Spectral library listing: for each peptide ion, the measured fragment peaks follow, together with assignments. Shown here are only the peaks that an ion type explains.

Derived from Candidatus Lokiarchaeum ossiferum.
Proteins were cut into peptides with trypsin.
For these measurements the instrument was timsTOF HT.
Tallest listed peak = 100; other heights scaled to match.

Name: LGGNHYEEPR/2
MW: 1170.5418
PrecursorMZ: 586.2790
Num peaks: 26
366.153 45 int GGNH
401.218 38 y3
415.691 19 y6(2+)
416.189 20 y6(2+) 13C
451.242 52 a5
464.203 14 y7-NH3(2+)
472.191 11 int GNHY
472.718 45 y7(2+)
479.236 14 b5
490.220 18 b9-H2O(2+)
492.721 15 y8-NH3(2+)
501.221 11 y8(2+)
529.735 100 y9(2+)
530.255 55 y4
577.274 41 precursor-H2O(2+)
577.759 27 precursor-NH3(2+)
614.306 20 a6
625.276 12 b6-NH3
642.296 16 b6
693.315 84 y5
771.339 17 b7
830.372 39 y6
883.353 12 b8-NH3
900.377 35 b8
944.410 13 y7
1058.464 15 y9
Confidence: 99%

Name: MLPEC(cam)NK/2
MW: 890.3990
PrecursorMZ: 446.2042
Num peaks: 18
217.134 9 a2
245.129 2 b2
315.144 2 y5-H2O(2+)
315.631 2 y5-NH3(2+)
324.143 22 y5(2+)
387.131 11 int PEC(cam)
404.161 1 y3-NH3
421.182 20 y3
437.695 1 precursor-NH3(2+)
532.215 4 y4-H2O
533.205 2 y4-NH3
550.227 11 y4
629.270 5 y5-H2O
630.255 4 y5-NH3
631.257 8 b5
647.283 100 y5
742.361 1 y6-H2O
760.372 4 y6
Confidence: 99%

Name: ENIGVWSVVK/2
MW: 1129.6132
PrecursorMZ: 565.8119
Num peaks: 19
227.068 3 b2-NH3
244.089 14 b2
329.179 2 a3
339.163 8 b3-H2O
340.156 3 b3-NH3
357.178 4 b3
359.213 2 y6(2+)
396.186 22 b4-H2O
397.169 7 b4-NH3
414.196 4 b4
430.208 4 int GVWS
432.282 19 y4
600.352 2 y5-H2O
618.361 62 y5
681.331 3 b6-H2O
717.425 19 y6
774.451 100 y7
887.536 36 y8
1001.593 2 y9
Confidence: 99%

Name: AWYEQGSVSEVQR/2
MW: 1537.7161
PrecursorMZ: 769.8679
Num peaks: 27
258.122 18 b2
293.115 4 int YE
402.244 13 y3
479.196 4 int WYE
522.233 8 a4
531.291 8 y4
550.228 18 b4
559.779 6 y10(2+)
607.252 4 int WYEQ
618.318 55 y5
632.305 5 y11-H2O(2+)
632.799 4 y11-NH3(2+)
641.307 29 y11(2+)
678.294 7 b5
717.387 20 y6
734.351 4 y12(2+)
760.864 11 precursor-H2O(2+)
761.360 26 precursor-NH3(2+)
804.422 24 y7
861.448 100 y8
903.409 5 b8-H2O
921.412 3 b8
972.475 4 y9-NH3
989.502 30 y9
1101.516 4 y10-NH3
1118.542 29 y10
1281.606 30 y11
Confidence: 99%